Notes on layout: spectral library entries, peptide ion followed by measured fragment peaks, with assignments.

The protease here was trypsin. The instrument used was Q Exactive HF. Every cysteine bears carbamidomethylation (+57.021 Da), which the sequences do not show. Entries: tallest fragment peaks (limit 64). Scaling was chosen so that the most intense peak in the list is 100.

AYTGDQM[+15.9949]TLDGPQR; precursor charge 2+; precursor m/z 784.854
136.076 49 Y immonium
149.747 4
158.674 5
175.119 20 y1+
207.113 50 a2+
210.859 32
235.108 32 b2+
269.388 5
291.128 5
400.232 5 y3+
457.251 100 y4+
522.246 4 y9-H2O++
567.500 4
572.277 29 y5+
685.364 19 y6+
869.442 20 y8-CH4SO+
933.433 8 y8+
938.410 5
997.499 6 y9-CH4SO+
1112.533 7 y10-CH4SO+
1169.549 17 y11-CH4SO+
1233.539 5 y11+
Posterior probability: 0.99